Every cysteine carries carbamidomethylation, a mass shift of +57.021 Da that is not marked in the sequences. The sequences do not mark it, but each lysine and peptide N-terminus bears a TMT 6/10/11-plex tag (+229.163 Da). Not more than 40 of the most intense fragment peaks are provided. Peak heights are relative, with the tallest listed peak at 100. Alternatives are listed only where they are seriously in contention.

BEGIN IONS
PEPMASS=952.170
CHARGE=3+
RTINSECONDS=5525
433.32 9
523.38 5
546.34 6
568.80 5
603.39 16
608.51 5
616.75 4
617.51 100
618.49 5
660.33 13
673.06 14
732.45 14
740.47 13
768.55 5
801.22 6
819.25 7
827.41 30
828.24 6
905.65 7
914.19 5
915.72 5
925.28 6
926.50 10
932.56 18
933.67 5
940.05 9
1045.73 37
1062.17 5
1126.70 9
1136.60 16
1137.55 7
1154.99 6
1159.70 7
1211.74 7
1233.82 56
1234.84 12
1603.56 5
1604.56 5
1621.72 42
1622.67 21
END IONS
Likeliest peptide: NECVSLINCSSQPPLVSHGIGK
Confidence in the match: 99%
Modified residues: only the fixed ones | Monoisotopic mass: 2853.4883 Da | Explained intensity: 88% | Cleavages seen: 14 of 21 | Protein match: Double-stranded RNA-binding protein Staufen homolog 1 (Stau1, Q9Z108) | Protein positions: 425-446 | Measured neutral mass: 2853.488 Da | Order taken from the database: N1-V4, S10-Q12, P14-L15, G21-K22
What each peak is: y10^2 at 617.51; y10 at 1233.82; b12 at 1621.72; b7 at 1045.73; y6 at 827.41; b12 M+1 at 1622.67; b6 at 932.56; y4 at 603.39; y9 at 1136.60; b4 at 732.45; y5 at 740.47; b9^2 at 660.33; y10 M+1 at 1234.84; y7 at 926.50; b18^2 at 1126.70; y2 at 433.32; b5 at 819.25; b8 at 1159.70; y9 M+1 at 1137.55; y15^2 at 905.65; b20^2 at 1211.74; b19^2 at 1154.99; y3 at 546.34; y6 M+1 at 828.24; b6 M+1 at 933.67; y18^2 at 1062.17; b7^2 at 523.38; y13^2 at 768.55; y9^2 at 568.80

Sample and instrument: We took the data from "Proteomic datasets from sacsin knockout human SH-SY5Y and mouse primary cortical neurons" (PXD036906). The sample was taken from Mus musculus. Digestion: trypsin. Fragmentation technique: CID. The fragment scans are low resolution (about ±0.5 m/z).